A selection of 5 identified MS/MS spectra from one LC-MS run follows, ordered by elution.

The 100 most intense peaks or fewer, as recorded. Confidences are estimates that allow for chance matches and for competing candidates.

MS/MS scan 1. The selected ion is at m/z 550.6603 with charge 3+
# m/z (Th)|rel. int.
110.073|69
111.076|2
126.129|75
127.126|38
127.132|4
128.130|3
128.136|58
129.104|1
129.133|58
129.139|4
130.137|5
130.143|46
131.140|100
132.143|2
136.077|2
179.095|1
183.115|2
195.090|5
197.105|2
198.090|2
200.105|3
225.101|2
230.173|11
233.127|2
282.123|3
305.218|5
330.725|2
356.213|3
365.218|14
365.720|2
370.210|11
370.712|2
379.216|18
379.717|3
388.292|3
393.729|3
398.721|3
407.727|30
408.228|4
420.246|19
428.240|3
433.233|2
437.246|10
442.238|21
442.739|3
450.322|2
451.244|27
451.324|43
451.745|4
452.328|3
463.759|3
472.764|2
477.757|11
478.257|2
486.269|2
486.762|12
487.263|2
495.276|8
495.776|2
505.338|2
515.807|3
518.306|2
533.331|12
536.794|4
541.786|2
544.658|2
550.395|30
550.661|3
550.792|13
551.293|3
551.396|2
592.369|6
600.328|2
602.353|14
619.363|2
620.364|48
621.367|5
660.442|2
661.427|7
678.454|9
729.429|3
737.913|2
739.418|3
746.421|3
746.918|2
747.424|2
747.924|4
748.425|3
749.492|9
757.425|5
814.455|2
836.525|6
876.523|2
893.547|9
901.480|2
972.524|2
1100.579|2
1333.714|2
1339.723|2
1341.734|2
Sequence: (tmtpro)-DLSHGSAQVK(tmtpro) (99%)
Observed mass: 1648.959 Da
Ions assigned:
- 451.324: y1
- 678.454: y3
- 749.492: y4
- 836.525: y5
- 893.547: y6
- 515.807: y7^2
- 420.246: b1
- 533.331: b2
- 620.364: b3
- 757.425: b4
- 379.216: b4^2
- 407.727: b5^2
- 901.480: b6
- 451.244: b6^2
- 972.524: b7
- 486.762: b7^2
- 1100.579: b8
- 600.328: b9^2
- 660.442: y3-H2O
- 661.427: y3-NH3
- 876.523: y6-NH3
- 602.353: b3-H2O
- 739.418: b4-H2O
- 370.210: b4-H2O^2
- 398.721: b5-H2O^2
- 442.238: b6-H2O^2
- 477.757: b7-H2O^2
- 541.786: b8-H2O^2
- 505.338: a2
- 592.369: a3
- 729.429: a4
- 544.658: parent-H2O^3
- 550.661: parent^3
- 195.090: internal-HG
- 197.105: internal-SH-CO
- 200.105: internal-AQ
- 225.101: internal-SH
- 282.123: internal-SHG
- 110.073: immonium H
- 305.218: whole tag
- 126.129: tag reporter
- 127.126: tag reporter
- 127.132: tag reporter
- 128.130: tag reporter
- 128.136: tag reporter
- 129.133: tag reporter
- 129.139: tag reporter
- 130.137: tag reporter
- 130.143: tag reporter
- 131.140: tag reporter
- 132.143: tag reporter
- 111.076: immonium H iso1
- 370.712: b4-H2O^2 iso1
- 379.717: b4^2 iso1
- 408.228: b5^2 iso1
- 442.739: b6-H2O^2 iso1
- 451.745: b6^2 iso1
- 452.328: y1 iso1
- 478.257: b7-H2O^2 iso1
- 487.263: b7^2 iso1
- 621.367: b3 iso1

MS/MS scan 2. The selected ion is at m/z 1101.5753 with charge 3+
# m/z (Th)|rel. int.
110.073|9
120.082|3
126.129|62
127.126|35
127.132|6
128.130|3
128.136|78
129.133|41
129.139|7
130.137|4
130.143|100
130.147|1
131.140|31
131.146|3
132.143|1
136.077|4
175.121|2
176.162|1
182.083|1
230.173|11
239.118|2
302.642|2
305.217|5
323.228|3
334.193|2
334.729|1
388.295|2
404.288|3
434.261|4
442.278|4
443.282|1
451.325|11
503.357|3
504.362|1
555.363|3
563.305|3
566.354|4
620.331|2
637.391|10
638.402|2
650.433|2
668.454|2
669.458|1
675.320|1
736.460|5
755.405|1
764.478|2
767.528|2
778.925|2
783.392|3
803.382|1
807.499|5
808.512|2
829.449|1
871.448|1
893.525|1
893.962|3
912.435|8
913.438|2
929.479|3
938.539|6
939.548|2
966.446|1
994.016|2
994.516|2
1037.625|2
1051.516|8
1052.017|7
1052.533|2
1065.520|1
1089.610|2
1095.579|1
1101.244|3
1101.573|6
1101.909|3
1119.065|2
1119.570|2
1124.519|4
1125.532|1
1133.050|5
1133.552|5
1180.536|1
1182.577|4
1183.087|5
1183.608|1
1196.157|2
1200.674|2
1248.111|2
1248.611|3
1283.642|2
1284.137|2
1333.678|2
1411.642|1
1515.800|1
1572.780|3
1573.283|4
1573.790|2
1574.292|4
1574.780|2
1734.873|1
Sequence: (tmtpro)-EEGYEPDK(tmtpro)TEAEDYVMAVADK(tmtpro) as its M+1 isotope (99%)
Observed mass: 3301.704 Da (M+1 peak)
Ions assigned:
- 451.325: y1
- 566.354: y2
- 637.391: y3
- 736.460: y4
- 807.499: y5
- 938.539: y6
- 1200.674: y8
- 434.261: b1
- 563.305: b2
- 620.331: b3
- 783.392: b4
- 912.435: b5
- 1124.519: b7
- 893.962: b10^2
- 929.479: b11^2
- 1051.516: b13^2
- 1133.050: b14^2
- 1182.577: b15^2
- 1248.111: b16^2
- 1101.244: parent^3
- 136.077: immonium Y
- 305.217: whole tag
- 126.129: tag reporter
- 127.126: tag reporter
- 127.132: tag reporter
- 128.130: tag reporter
- 128.136: tag reporter
- 129.133: tag reporter
- 129.139: tag reporter
- 130.137: tag reporter
- 130.143: tag reporter
- 130.147: tag reporter
- 131.140: tag reporter
- 131.146: tag reporter
- 132.143: tag reporter
- 913.438: b5 iso1
- 939.548: y6 iso1
- 1052.017: b13^2 iso1
- 1101.573: parent^3 iso1
- 1101.909: parent^3 iso2
- 1125.532: b7 iso1
- 1133.552: b14^2 iso1
- 1183.087: b15^2 iso1
- 1248.611: b16^2 iso1

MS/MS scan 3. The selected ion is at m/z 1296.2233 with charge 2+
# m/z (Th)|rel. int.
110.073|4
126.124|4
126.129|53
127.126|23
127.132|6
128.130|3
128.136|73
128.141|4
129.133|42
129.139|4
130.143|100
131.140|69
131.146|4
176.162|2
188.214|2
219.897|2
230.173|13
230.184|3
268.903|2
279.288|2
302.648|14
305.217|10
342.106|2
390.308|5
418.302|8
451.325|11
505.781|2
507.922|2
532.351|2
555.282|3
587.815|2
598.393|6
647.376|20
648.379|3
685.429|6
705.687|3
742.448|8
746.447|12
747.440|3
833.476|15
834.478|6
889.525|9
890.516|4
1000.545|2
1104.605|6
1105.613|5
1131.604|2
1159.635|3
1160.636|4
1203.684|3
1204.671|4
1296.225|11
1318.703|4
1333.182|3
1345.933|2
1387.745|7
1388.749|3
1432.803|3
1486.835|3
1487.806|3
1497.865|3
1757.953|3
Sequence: (tmtpro)-LGGDVSPTQIDVSQFGSFK(tmtpro) as its M+1 isotope (99%)
Observed mass: 2590.432 Da (M+1 peak)
Ions assigned:
- 451.325: y1
- 598.393: y2
- 685.429: y3
- 742.448: y4
- 889.525: y5
- 1104.605: y7
- 1203.684: y8
- 1318.703: y9
- 1757.953: y13
- 418.302: b1
- 532.351: b3
- 647.376: b4
- 746.447: b5
- 833.476: b6
- 1159.635: b9
- 1387.745: b11
- 1486.835: b12
- 1000.545: y6-NH3
- 390.308: a1
- 555.282: internal-PTQID
- 305.217: whole tag
- 126.124: tag reporter
- 126.129: tag reporter
- 127.126: tag reporter
- 127.132: tag reporter
- 128.130: tag reporter
- 128.136: tag reporter
- 128.141: tag reporter
- 129.133: tag reporter
- 129.139: tag reporter
- 130.143: tag reporter
- 131.140: tag reporter
- 131.146: tag reporter
- 648.379: b4 iso1
- 834.478: b6 iso1
- 1105.613: y7 iso1
- 1160.636: b9 iso1
- 1388.749: b11 iso1

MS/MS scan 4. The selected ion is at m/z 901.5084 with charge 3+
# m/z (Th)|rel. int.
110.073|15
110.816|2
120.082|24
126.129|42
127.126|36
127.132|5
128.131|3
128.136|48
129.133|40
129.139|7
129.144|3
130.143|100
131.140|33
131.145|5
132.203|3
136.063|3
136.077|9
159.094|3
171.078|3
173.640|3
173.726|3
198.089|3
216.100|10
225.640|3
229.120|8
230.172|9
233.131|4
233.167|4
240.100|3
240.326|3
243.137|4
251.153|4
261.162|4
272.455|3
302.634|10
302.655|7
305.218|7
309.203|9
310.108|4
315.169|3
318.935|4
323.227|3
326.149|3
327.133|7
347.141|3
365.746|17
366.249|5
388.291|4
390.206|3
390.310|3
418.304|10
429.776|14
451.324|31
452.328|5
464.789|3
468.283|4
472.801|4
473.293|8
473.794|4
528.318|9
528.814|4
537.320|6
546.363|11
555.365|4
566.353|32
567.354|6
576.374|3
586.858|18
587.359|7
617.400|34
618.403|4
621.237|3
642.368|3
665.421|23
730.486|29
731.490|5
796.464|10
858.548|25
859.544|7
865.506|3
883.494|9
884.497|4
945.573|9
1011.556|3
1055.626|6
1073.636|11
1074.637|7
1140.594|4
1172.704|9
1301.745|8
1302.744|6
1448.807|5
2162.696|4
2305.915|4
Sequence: (tmtpro)-LQALQSQVEFLEQSMVDK(tmtpro) as its M+1 isotope (99%)
Observed mass: 2701.503 Da (M+1 peak)
Ions assigned:
- 451.324: y1
- 566.353: y2
- 665.421: y3
- 796.464: y4
- 883.494: y5
- 1011.556: y6
- 1140.594: y7
- 418.304: b1
- 546.363: b2
- 617.400: b3
- 730.486: b4
- 858.548: b5
- 945.573: b6
- 1073.636: b7
- 1172.704: b8
- 1301.745: b9
- 1448.807: b10
- 1055.626: b7-H2O
- 390.310: a1
- 198.089: internal-QS-H2O
- 216.100: internal-QS
- 229.120: internal-VE
- 233.167: internal-FL-CO
- 243.137: internal-LE
- 261.162: internal-FL
- 315.169: internal-SQV
- 347.141: internal-QSM
- 390.206: internal-EFL
- 120.082: immonium F
- 305.218: whole tag
- 126.129: tag reporter
- 127.126: tag reporter
- 127.132: tag reporter
- 128.131: tag reporter
- 128.136: tag reporter
- 129.133: tag reporter
- 129.139: tag reporter
- 129.144: tag reporter
- 130.143: tag reporter
- 131.140: tag reporter
- 131.145: tag reporter
- 452.328: y1 iso1
- 567.354: y2 iso1
- 618.403: b3 iso1
- 731.490: b4 iso1
- 859.544: b5 iso1
- 884.497: y5 iso1
- 1074.637: b7 iso1
- 1302.744: b9 iso1

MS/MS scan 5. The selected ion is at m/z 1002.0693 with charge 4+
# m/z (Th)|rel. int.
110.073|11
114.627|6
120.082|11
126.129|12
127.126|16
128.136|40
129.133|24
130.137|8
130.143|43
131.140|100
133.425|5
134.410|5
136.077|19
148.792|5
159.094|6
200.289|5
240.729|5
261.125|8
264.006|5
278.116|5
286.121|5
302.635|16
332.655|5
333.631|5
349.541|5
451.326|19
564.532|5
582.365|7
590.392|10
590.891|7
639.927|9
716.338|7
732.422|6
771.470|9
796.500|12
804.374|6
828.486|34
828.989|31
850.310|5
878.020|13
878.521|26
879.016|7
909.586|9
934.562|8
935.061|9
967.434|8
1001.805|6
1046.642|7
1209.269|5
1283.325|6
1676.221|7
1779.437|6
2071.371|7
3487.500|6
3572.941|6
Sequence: (tmtpro)-K(tmtpro)VLETVFDDVIMVDVLDSGDSAHLTLMK(tmtpro) as its M+2 isotope (90%)
Observed mass: 4004.248 Da (M+2 peak)
Ions assigned:
- 451.326: y1
- 582.365: y2
- 796.500: y4
- 909.586: y5
- 1046.642: y6
- 590.392: b5^2
- 639.927: b6^2
- 828.486: b9^2
- 878.020: b10^2
- 934.562: b11^2
- 110.073: immonium H
- 120.082: immonium F
- 126.129: tag reporter
- 127.126: tag reporter
- 128.136: tag reporter
- 129.133: tag reporter
- 130.137: tag reporter
- 130.143: tag reporter
- 131.140: tag reporter
- 590.891: b5^2 iso1
- 828.989: b9^2 iso1
- 878.521: b10^2 iso1
- 879.016: b10^2 iso2
- 935.061: b11^2 iso1

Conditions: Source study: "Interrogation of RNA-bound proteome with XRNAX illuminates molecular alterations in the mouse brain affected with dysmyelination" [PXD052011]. Source organism: Mus musculus. The study used XRNAX RNA-protein interactome capture after UV crosslinking of mouse brain homogenates to profile RNA-bound proteins in dysmyelinated (shiverer) brain compared with wild type, alongside whole brain proteomics. Homogenization by cryo-pulverization or Dounce homogenization was also compared. Samples were TMT-multiplexed, so each run holds several conditions. Experimental condition: material: whole brain. Proteolysis was carried out with trypsin. Fragmentation by HCD; spectra measured on Q Exactive HF-X.